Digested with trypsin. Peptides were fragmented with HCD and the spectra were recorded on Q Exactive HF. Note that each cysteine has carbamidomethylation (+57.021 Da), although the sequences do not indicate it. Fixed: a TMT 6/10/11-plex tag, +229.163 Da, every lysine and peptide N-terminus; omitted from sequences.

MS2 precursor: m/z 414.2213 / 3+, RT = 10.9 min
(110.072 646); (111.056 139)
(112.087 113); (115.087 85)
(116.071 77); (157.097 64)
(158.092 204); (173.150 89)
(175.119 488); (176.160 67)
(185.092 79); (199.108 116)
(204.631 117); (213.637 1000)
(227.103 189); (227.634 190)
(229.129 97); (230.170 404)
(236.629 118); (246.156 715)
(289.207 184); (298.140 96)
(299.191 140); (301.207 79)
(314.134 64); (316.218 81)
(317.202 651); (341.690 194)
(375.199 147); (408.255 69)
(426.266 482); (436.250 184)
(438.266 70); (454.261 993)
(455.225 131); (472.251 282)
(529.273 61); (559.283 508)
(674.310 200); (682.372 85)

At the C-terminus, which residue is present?
That is arginine (R).

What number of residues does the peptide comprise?
Length: 9 residues.

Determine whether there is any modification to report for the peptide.
No, none.

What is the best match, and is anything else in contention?
SHLDSPEAR
Est. probability: 0.99
Lower-ranked matches: none

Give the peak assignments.
175.119	y1
246.156	y2
375.199	y3
472.251	y4
236.629	y4++
559.283	y5
674.310	y6
317.202	b1
454.261	b2
227.634	b2++
682.372	b4
341.690	b4++
158.092	y1-NH3
229.129	y2-NH3
455.225	y4-NH3
436.250	b2-H2O
289.207	a1
426.266	a2
157.097	internal SP-CO
185.092	internal SP
199.108	internal PE-CO
227.103	internal PE
298.140	internal PEA
314.134	internal SPE
110.072	H immonium
112.087	R-NH3 immonium
230.170	tag ion

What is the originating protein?
RNA-binding protein 42 (RBM42, Q9BTD8), residues 131 to 139.